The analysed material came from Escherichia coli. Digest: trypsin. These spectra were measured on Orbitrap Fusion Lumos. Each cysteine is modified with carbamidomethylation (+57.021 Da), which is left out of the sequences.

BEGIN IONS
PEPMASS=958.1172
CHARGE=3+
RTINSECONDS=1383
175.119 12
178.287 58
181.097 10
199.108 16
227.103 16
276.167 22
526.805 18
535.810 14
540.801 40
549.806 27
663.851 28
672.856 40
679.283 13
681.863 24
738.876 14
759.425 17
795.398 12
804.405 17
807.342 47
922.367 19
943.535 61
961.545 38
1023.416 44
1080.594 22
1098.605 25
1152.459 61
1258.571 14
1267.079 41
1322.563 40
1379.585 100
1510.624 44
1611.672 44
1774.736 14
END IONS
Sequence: EPIPVRPTAHYTMGGIETDQNCETR, probability 99%
Bonds covered: 16 of 24 | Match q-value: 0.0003 | Protein: Fumarate reductase flavoprotein subunit (frdA, P00363) | Position in protein: 347-371 | Precursor neutral mass: 2871.330 Da
Peaks accounted for: 175.119 y1+ +R, 276.167 y2+ +T, 679.283 y5+ +NCE, 807.342 y6+ +Q, 922.367 y7+ +D, 1023.416 y8+ +T, 1152.459 y9+ +E, 1322.563 y11+ +GI, 1379.585 y12+ +G, 1510.624 y13+ +M, 1611.672 y14+ +T, 1774.736 y15+ +Y, 1267.079 y22++, 227.103 b2+ +EP, 961.545 b9+, 1098.605 b10+ +H, 549.806 b10++, 681.863 b12++ +YT, 804.405 b15++ +MGG, 1258.571 y22-NH3++, 943.535 b9-H2O+, 1080.594 b10-H2O+, 540.801 b10-H2O++, 672.856 b12-H2O++, 795.398 b15-H2O++, 199.108 a2+